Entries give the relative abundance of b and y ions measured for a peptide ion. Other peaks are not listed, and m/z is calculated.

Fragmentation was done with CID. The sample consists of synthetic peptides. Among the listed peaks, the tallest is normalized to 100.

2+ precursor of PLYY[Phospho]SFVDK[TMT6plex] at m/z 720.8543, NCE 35
211.144 5 b2
374.207 14 b3
376.276 95 y1
491.303 100 y2
590.371 75 y3
615.786 51 y7^2+
617.237 53 b4
672.328 54 y8^2+
704.269 27 b5
737.440 47 y4
824.472 81 y5
851.338 21 b6
950.406 37 b7
1065.433 45 b8
1067.501 38 y6
1230.565 31 y7
1343.649 2 y8

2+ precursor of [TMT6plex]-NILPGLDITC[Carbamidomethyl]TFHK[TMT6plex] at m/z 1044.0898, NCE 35
344.213 25 b1
376.276 17 y1
457.297 22 b2
513.335 11 y2
570.381 41 b3
625.824 1 y8^2+
660.403 8 y3
667.434 5 b4
682.366 4 y9^2+
710.876 4 y10^2+
724.456 2 b5
759.403 23 y11^2+
761.451 11 y4
815.945 4 y12^2+
837.540 13 b6
856.456 11 b13^2+
872.487 1 y13^2+
921.481 14 y5
952.567 27 b7
1022.529 34 y6
1065.651 5 b8
1135.613 20 y7
1166.698 8 b9
1250.640 11 y8
1326.729 5 b10
1363.724 7 y9
1420.746 8 y10
1427.777 5 b11
1517.798 100 y11
1574.845 4 b12
1630.882 11 y12
1711.904 6 b13
1743.967 2 y13

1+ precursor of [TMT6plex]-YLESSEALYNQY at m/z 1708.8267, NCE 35
506.318 7 b2
635.360 26 b3
722.392 15 b4
809.424 15 b5
938.467 65 b6
1009.504 91 b7
1122.588 100 b8
1285.651 49 b9
1399.694 24 b10
1527.753 18 b11

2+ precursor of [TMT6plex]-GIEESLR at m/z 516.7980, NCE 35
175.119 34 y1
287.192 9 b1
288.203 10 y2
375.235 85 y3
400.276 21 b2
504.278 61 y4
529.318 59 b3
633.320 12 y5
658.361 100 b4
745.393 65 b5
746.404 20 y6
858.477 52 b6

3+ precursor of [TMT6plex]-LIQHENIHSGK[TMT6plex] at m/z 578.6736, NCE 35
329.198 37 y4^2+
343.254 5 b1
361.232 10 b4^2+
376.276 22 y1
385.740 4 y5^2+
425.753 35 b5^2+
433.297 53 y2
442.761 58 y6^2+
456.338 8 b2
482.774 85 b6^2+
507.283 17 y7^2+
520.329 100 y3
539.316 76 b7^2+
584.397 13 b3
607.846 54 b8^2+
639.841 12 y9^2+
651.362 28 b9^2+
657.388 74 y4
679.873 10 b10^2+
696.383 11 y10^2+
721.456 16 b4
770.472 11 y5
850.498 25 b5
884.515 7 y6
964.541 9 b6
1077.625 21 b7

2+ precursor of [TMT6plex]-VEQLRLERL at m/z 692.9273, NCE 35
288.203 8 y2
329.239 3 b1
428.266 3 b5^2+
458.281 14 b2
464.290 3 y7^2+
530.330 6 y4
549.329 14 b7^2+
586.340 6 b3
627.380 100 b8^2+
699.424 3 b4
855.525 6 b5
927.573 8 y7
1056.616 3 y8
1097.652 25 b7

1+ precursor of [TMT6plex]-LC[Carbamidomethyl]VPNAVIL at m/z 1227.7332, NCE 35
343.254 1 b1
503.285 26 b2
602.353 57 b3
626.387 6 y6
699.406 1 b4
725.456 1 y7
813.449 11 b5
884.486 43 b6
885.486 4 y8
983.555 98 b7
1096.639 100 b8

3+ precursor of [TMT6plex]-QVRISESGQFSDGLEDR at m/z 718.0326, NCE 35
290.146 7 y2
307.203 2 b3^2+
358.229 3 b1
419.188 1 y3
457.297 5 b2
471.782 6 b6^2+
515.298 2 b7^2+
532.273 1 y4
543.809 3 b8^2+
589.294 43 y5
607.838 17 b9^2+
613.398 1 b3
670.292 1 y12^2+
681.372 8 b10^2+
704.321 5 y6
724.888 3 b11^2+
782.402 100 b12^2+
791.353 10 y7
810.913 10 b13^2+
813.514 1 b5
867.455 6 b14^2+
897.935 2 y16^2+
931.976 24 b15^2+
938.421 7 y8
942.557 2 b6
989.489 37 b16^2+
1029.589 1 b7
1086.610 1 b8
1123.501 2 y10
1210.533 3 y11
1214.669 2 b9

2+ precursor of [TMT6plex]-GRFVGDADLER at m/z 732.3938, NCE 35
287.192 1 b1
304.162 2 y2
373.729 1 b5^2+
417.246 65 y3
431.243 7 b6^2+
443.293 6 b2
524.275 12 b8^2+
532.273 2 y4
580.817 3 b9^2+
589.302 1 y10^2+
590.361 2 b3
603.310 94 y5
645.338 12 b10^2+
689.430 4 b4
718.337 4 y6
746.451 2 b5
775.358 2 y7
861.478 100 b6
874.427 3 y8
932.515 3 b7
1021.495 8 y9
1047.542 68 b8
1160.626 2 b9
1289.669 22 b10

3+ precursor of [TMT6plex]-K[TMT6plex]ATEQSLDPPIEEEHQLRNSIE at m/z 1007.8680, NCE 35
444.781 2 b4^2+
508.811 2 b5^2+
552.327 2 b6^2+
587.428 1 b1
608.869 3 b7^2+
618.321 2 y5
658.465 1 b2
666.382 58 b8^2+
731.405 2 y6
763.435 3 b10^2+
797.397 3 y13^2+
845.923 100 y14^2+
859.463 2 y7
884.498 2 b12^2+
888.555 2 b4
903.437 2 y15^2+
949.020 2 b13^2+
996.522 2 y8
1082.070 2 b15^2+
1103.646 1 b6
1125.565 2 y9
1146.100 1 b16^2+
1202.642 1 b17^2+
1216.730 2 b7
1218.088 1 y21^2+
1254.607 2 y10
1331.757 47 b8
1383.650 1 y11
1690.839 11 y14

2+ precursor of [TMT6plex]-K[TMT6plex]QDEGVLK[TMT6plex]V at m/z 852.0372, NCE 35
475.344 16 y2
508.792 1 b5^2+
558.827 3 y8^2+
587.428 17 b1
588.428 20 y3
614.869 3 b7^2+
687.497 4 y4
715.487 11 b2
744.518 24 y5
793.498 100 b8^2+
830.514 88 b3
873.561 52 y6
959.556 16 b4
988.588 7 y7
1016.578 6 b5
1115.646 14 b6
1116.646 19 y8
1228.730 15 b7

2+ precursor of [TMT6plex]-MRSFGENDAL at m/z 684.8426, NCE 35
469.242 7 b6^2+
517.312 1 b2
526.263 3 b7^2+
583.777 100 b8^2+
619.295 21 b9^2+
937.476 1 b6